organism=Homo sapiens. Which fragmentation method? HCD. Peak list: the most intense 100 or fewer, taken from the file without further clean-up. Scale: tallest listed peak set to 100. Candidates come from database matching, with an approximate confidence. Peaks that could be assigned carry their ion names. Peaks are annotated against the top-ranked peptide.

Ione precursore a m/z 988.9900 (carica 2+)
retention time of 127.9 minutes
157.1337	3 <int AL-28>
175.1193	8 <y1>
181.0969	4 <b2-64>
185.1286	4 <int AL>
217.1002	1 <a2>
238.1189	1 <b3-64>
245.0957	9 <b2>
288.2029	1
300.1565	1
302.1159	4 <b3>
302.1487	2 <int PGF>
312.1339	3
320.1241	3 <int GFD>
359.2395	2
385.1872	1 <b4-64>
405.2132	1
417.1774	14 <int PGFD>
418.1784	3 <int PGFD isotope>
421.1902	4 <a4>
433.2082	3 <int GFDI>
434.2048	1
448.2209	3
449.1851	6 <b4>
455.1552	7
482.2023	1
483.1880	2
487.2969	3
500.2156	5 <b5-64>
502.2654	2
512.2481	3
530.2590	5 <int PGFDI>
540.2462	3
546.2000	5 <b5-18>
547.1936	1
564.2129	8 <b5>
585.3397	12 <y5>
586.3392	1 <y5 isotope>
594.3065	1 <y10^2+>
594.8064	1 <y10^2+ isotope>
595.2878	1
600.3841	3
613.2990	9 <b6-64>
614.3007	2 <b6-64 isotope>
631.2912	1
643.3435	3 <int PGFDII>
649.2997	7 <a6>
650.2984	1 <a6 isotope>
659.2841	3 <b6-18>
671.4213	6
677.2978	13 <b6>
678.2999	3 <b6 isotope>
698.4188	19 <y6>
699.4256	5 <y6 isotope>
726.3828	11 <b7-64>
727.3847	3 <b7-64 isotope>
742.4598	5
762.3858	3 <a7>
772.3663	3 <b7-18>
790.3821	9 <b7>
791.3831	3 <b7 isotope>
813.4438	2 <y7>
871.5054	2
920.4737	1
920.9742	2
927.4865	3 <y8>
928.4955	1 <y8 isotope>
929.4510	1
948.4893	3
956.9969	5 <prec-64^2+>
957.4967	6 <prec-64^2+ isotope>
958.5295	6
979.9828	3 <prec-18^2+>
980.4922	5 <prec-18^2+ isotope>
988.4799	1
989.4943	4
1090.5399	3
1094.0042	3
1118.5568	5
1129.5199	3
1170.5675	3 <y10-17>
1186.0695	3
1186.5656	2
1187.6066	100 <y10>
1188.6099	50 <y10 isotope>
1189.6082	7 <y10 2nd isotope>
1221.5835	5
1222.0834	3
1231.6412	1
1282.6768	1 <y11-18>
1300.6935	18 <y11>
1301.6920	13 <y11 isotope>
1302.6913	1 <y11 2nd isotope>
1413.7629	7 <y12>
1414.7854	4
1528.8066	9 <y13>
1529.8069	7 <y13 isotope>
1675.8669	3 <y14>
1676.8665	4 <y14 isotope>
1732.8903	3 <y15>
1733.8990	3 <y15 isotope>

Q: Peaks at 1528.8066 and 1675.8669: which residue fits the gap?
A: Between the peaks lies a gap of 147.0603, matching phenylalanine (F), for which the residue mass is 147.0684.

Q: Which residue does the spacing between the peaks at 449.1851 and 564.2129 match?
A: The observed gap, 115.0278, agrees with the residue mass of aspartate (D), 115.0269.

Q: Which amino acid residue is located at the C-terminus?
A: R, arginine.

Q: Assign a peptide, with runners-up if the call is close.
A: M(ox)PGFDIIPYNDLPALER - 99%

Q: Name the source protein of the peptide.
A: Ornithine aminotransferase, mitochondrial (OAT, P04181), residues 201 to 217.

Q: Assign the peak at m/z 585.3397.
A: m/z 585.3397 = y5; the last 5 residues (PALER), charge 1+.

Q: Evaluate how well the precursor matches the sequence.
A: Against the calculated m/z of 988.9930, the error is -3.0 ppm.